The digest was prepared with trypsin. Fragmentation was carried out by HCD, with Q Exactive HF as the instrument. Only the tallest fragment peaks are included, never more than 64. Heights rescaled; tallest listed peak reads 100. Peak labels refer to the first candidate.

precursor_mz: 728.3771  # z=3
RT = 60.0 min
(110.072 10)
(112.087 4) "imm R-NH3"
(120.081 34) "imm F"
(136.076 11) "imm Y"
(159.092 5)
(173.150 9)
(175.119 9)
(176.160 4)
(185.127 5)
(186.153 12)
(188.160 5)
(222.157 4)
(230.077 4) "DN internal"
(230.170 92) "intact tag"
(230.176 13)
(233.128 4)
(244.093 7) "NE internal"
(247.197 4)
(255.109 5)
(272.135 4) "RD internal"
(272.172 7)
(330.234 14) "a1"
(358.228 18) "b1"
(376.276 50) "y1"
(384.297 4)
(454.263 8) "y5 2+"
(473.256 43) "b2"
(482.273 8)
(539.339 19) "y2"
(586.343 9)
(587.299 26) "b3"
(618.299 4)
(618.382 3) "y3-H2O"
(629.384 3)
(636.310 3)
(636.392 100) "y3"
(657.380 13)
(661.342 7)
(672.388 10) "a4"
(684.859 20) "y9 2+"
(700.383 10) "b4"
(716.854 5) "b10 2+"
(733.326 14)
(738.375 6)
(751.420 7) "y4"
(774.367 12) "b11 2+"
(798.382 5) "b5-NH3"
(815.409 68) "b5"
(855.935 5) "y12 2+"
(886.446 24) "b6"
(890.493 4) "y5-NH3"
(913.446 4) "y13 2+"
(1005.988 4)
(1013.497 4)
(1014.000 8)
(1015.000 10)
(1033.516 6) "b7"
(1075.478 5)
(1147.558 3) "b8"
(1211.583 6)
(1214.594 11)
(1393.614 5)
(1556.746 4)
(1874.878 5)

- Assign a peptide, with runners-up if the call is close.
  {"[TMT6plex]-QDNLDAFNERDPYK[TMT6plex]": "99%"}

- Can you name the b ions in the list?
  b1, b2, b3, b4, b5, b6, b7, b8, b10 and b11.

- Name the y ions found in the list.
  y1, y2, y3, y4, y5, y9, y12 and y13.

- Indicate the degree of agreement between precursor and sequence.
  Referenced to the computed m/z of 728.3760, the error is +1.6 ppm.

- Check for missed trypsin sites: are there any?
  1, C-terminal to R10.